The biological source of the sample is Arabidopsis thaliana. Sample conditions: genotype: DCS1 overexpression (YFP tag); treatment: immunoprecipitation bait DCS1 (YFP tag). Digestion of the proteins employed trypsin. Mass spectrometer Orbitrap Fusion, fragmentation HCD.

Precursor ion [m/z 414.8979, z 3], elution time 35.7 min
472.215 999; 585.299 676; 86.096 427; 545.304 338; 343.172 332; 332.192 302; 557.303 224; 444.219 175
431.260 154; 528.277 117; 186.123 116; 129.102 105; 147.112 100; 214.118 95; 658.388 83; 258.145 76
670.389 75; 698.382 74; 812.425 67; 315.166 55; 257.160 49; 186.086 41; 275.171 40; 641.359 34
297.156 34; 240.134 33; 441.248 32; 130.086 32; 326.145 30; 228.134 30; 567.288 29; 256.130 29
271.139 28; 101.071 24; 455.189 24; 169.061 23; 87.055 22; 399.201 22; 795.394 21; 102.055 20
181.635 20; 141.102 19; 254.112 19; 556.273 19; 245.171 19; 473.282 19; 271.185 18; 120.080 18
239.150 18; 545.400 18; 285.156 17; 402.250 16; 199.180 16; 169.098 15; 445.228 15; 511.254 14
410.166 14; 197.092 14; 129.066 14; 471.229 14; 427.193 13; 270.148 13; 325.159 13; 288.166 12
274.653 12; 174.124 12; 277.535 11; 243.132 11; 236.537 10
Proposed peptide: RADELINVGQK [99%]
Modifications: none
Chemical formula: C52H91N17O18
Monoisotopic mass: 1241.6728 Da
Mass error: -0.7 ppm
Cleavages seen: 8 of 10
Neutral mass: 1241.672 Da
Peak labels:
* 86.10 = Imm-L/I
* 87.06 = Imm-N
* 101.07 = Imm-Q
* 102.06 = Imm-E
* 129.10 = y1-H2O
* 130.09 = y1-NH3
* 147.11 = y1
* 186.09 = int GQ
* 186.12 = int NV-CO
* 214.12 = int NV
* 228.13 = int IN
* 243.13 = int EL
* 257.16 = y2-H2O
* 258.15 = y2-NH3
* 271.14 = int NVG
* 275.17 = y2
* 285.16 = int VGQ
* 315.17 = y3-NH3
* 325.16 = b3-H2O
* 326.15 = b3-NH3
* 332.19 = y3
* 343.17 = b3
* 399.20 = int NVGQ
* 431.26 = y4
* 444.22 = a4
* 455.19 = b4-NH3
* 472.22 = b4
* 528.28 = y5-NH3
* 545.30 = y5
* 557.30 = a5
* 567.29 = b5-H2O
* 585.30 = b5
* 641.36 = y6-NH3
* 658.39 = y6
* 670.39 = a6
* 698.38 = b6
* 795.39 = b7-NH3
* 812.43 = b7